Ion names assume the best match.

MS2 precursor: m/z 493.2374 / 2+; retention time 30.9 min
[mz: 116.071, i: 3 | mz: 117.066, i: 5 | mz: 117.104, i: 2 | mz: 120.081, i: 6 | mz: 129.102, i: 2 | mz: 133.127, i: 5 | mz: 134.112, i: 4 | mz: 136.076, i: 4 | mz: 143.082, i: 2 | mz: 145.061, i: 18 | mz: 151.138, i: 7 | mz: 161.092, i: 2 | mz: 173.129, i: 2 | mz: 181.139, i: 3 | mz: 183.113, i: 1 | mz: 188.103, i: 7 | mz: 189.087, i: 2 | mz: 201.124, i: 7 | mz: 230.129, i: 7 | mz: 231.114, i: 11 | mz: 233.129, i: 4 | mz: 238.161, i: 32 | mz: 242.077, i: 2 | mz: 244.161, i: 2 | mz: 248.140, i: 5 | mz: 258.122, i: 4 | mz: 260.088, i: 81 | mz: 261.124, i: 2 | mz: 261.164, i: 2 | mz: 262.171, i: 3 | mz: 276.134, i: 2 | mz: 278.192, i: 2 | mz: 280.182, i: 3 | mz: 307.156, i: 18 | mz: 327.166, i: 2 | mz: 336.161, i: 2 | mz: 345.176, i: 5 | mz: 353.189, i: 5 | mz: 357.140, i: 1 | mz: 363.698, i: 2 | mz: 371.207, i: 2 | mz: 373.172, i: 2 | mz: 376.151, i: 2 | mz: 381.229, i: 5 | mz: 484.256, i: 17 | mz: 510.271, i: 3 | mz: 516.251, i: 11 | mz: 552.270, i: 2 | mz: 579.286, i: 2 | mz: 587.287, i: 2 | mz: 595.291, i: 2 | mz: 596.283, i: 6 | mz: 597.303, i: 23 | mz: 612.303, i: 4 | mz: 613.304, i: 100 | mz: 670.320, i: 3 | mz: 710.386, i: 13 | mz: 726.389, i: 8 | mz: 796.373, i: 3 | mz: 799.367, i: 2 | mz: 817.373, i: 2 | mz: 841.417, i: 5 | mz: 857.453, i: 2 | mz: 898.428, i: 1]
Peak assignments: 117.066 = a2 | 136.076 = Y immonium | 145.061 = b2 | 181.139 = y1 | 233.129 = int(PY-CO) | 238.161 = y2 | 242.077 = b3-H2O | 260.088 = b3 | 261.124 = int(PY) | 307.156 = y5(2+) | 336.161 = y3-NH3 | 345.176 = a4 | 353.189 = y3 | 363.698 = y6(2+) | 373.172 = b4 | 376.151 = int(PYD) | 516.251 = y4 | 595.291 = y5-H2O | 596.283 = y5-NH3 | 613.304 = y5 | 726.389 = y6 | 841.417 = y7
Sequences that fit:
1. SGDLPYDGR[Label:13C(6)]: confident
Formula: C35[13C]6H62N12O16; Calculated monoisotopic mass: 984.4608 Da; Matched intensity: 64%; Bonds covered: 7 of 8; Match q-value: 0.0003; Source protein: Lipolysis-stimulated lipoprotein receptor (LSR, Q86X29); Location: 581-589

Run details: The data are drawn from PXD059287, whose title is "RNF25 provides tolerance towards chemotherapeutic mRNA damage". This sample is of Homo sapiens origin. Recorded for this sample: strain: HAP1; material: cells; dose: 5 µM; time: 4 hours; extract: diGly (ubiquitin remnant) peptide enrichment. Proteolysis was carried out with trypsin. The fragmentation method was HCD, and the measurements were made on Q Exactive Plus.